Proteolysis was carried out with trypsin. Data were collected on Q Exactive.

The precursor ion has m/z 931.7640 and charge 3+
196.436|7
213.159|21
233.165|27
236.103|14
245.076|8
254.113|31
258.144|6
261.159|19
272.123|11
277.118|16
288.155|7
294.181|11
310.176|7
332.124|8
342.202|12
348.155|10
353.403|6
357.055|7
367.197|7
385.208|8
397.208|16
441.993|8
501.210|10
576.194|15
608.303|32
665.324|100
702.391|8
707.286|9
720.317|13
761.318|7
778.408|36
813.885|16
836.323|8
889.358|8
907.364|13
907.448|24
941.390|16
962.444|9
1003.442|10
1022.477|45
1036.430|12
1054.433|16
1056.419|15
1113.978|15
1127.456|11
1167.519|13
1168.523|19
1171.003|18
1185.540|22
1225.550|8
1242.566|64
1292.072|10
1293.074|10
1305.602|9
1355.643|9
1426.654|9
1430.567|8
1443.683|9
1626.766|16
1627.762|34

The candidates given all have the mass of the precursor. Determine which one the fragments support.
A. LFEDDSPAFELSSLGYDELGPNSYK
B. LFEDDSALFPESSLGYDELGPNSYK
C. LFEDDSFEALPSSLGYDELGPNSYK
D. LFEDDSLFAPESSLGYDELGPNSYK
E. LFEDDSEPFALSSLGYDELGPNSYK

Candidate C: LFEDDSFEALPSSLGYDELGPNSYK.

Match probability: 0.99
Labelled peaks: 665.324 y6 | 1242.566 y11 | 1022.477 y9 | 778.408 y7 | 608.303 y5 | 254.113 int(PSS-H2O) | 233.165 a2 | 907.448 y8 | 1185.540 y10 | 261.159 b2 | 1168.523 y10-NH3 | 397.208 y3 | 1054.433 b9 | 277.118 int(FE) | 1626.766 y15 | 813.885 y15^2+ | 1167.519 b10 | 1036.430 b9-H2O | 272.123 int(PSS) | 348.155 int(FEA) | 1355.643 y12 | 707.286 b6 | 245.076 int(ED) | 385.208 int(LPSS) | 288.155 int(SSL) | 310.176 y2 | 258.144 int(SLG)